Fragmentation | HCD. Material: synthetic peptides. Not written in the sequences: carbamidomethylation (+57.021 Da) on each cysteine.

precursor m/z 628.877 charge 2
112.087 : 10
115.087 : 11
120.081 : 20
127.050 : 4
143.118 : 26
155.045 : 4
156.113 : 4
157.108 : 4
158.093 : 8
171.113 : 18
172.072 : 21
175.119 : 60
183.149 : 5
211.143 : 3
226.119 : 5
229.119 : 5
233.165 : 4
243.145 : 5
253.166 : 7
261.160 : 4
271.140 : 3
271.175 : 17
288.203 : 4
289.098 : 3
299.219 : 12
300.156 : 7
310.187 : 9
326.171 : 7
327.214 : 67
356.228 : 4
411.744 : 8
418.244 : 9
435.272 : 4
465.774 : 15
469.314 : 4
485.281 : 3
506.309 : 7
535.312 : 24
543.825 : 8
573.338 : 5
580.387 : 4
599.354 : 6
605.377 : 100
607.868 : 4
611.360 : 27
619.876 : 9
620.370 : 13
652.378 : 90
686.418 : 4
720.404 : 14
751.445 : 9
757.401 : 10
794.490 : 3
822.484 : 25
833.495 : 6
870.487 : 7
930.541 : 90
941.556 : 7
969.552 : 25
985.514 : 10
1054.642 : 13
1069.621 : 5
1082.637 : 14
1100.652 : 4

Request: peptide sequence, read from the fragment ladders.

The precursor, m/z 628.877 with charge state 2+, has neutral mass 1255.739 Da.

y-ion series, C-terminus onward, starting at 19.018 (water plus a proton):
y1 175.119: +156.101 = R
y2 288.203: +113.084 = L/I
y3 435.272: +147.069 = F
y4 506.309: +71.037 = A
y5 605.377: +99.068 = V
y6 720.404: +115.027 = D
y7 833.495: +113.091 = L/I
y8 930.541: +97.046 = P
From the final y ion to the whole peptide (MH+): 326.21 = a gap of unknown composition

b-ion series, N-terminus onward, starting at 1.007 (a proton):
b2 171.113: +170.106 = a gap that fits A + V, or G + L/I (order open)
b3 327.214: +156.101 = R
b ion 652.378: +325.164 = a gap of unknown composition
b ion 751.445: +99.067 = V
b ion 822.484: +71.039 = A
b ion 969.552: +147.068 = F
b ion 1082.637: +113.085 = L/I
Gap between the last b ion and the whole peptide (MH+, less water): 156.10 = R

Combined: (170.106 Da)RPLDVAFLR. These steps give only the mass of each gap. L is written for L/I.

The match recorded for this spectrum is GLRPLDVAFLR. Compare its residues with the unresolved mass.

- GL: calculated 170.106, observed 170.106
Whole peptide: calculated 1255.740 Da, measured 1255.739.

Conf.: firm
What each peak is:
112.087: imm(R-NH3)
120.081: imm(F)
143.118: a2
157.108: y1-H2O
158.093: y1-NH3
171.113: b2
175.119: y1
183.149: int(PL-CO)
211.143: int(PL)
229.119: int(LD)
233.165: int(FL-CO)
261.160: int(FL)
271.175: y2-NH3
288.203: y2
299.219: a3
310.187: b3-NH3
326.171: int(PLD)
327.214: b3
411.744: b8^2+
418.244: y3-NH3
435.272: y3
465.774: y8^2+
485.281: b9^2+
506.309: y4
535.312: y9-NH3^2+
543.825: y9^2+
605.377: y5
619.876: p-H2O^2+
620.370: p-NH3^2+
652.378: b6
720.404: y6
751.445: b7
794.490: a8
822.484: b8
833.495: y7
930.541: y8
941.556: a9
969.552: b9
1054.642: a10
1069.621: y9-NH3
1082.637: b10